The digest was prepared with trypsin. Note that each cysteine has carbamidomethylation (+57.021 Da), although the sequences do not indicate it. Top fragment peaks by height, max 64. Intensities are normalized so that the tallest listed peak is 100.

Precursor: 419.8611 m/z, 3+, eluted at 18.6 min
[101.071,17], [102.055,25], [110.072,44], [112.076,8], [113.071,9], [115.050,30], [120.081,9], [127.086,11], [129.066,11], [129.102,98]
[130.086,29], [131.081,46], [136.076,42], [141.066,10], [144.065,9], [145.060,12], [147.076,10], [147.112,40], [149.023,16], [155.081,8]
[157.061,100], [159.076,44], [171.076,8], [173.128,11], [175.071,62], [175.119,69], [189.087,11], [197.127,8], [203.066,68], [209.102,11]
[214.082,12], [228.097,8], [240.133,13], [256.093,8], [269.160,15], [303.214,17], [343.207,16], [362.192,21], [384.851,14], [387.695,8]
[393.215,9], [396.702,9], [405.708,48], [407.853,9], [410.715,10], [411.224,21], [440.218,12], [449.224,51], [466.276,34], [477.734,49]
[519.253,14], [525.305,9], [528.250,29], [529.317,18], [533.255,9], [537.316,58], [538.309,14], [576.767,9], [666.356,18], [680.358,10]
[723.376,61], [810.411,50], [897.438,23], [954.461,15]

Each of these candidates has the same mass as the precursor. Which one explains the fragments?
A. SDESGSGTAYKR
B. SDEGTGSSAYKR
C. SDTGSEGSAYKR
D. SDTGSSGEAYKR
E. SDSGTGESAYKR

(D)

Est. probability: 99%
Peak assignments: 102.055: imm. E | 131.081: internal TG-CO | 136.076: imm. Y | 141.066: internal TG-H2O | 145.060: internal GS | 159.076: internal TG | 175.071: a2 | 175.119: y1 | 203.066: b2 | 269.160: y4++ | 303.214: y2 | 362.192: y6++ | 396.702: y7-H2O++ | 405.708: y7++ | 440.218: y8-H2O++ | 449.224: y8++ | 466.276: y3 | 477.734: y9++ | 519.253: y10-H2O++ | 537.316: y4 | 576.767: y11-H2O++ | 666.356: y5 | 723.376: y6 | 810.411: y7 | 897.438: y8 | 954.461: y9